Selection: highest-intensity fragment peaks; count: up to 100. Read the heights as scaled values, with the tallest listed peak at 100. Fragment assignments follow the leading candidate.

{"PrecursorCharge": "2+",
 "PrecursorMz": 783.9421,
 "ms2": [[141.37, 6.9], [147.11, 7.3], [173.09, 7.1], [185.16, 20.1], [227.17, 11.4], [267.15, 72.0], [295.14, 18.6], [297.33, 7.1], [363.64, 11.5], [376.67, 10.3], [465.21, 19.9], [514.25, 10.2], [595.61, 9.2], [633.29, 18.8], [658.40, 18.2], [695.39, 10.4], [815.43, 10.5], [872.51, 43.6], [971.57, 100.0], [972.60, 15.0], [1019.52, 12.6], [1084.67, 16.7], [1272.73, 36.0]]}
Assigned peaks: 147.11 (y1 +K), 658.40 (y6), 872.51 (y8 +VD), 971.57 (y9 +V), 1084.67 (y10 +I), 1272.73 (y12 +ST), 295.14 (b2 +FF), 695.39 (b6), 465.21 (b4-H2O), 267.15 (a2)
Shortlist:
1. FFSTIVVDAIDVLK, fairly confident, 90%
Molecular formula: C75H119N15O21
Monoisotopic mass: 1565.8705 Da
Error: -0.5 ppm
Intensity explained: 69%
Bond coverage: 6 of 13
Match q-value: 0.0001
From protein: DNA-dependent protein kinase catalytic subunit (PRKDC, P78527)
Protein positions: 1839-1852
Taxon: Homo sapiens
Termini: one end was not made by the enzyme
Residues whose order the peaks leave open: S3-T4, V7-D8, A9-L13

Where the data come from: The sample comes from Homo sapiens. The study develops a BioID proximity-labelling design for endogenous p53 in which a T2A-BirA* module is knocked into the TP53 locus and a base editor converts T2A cleavage into a p53-BirA* fusion, giving isogenic control and bait populations. Endogenous-design samples are compared with forced overexpression of p53-BirA* and parental controls by label-free quantification after doxorubicin treatment, in biological triplicate. Sample conditions: strain: HCT116; material: cells; treatment: doxorubicin and biotin; dose: doxorubicin 1 µM; biotin 50 µM; time: 24 h; medium: McCoy's 5A with dialyzed FBS; extract: streptavidin enrichment of biotinylated proteins. Cleaved with trypsin. Spectrometer: Q Exactive. Note that fragments of known charge are reported as if singly charged.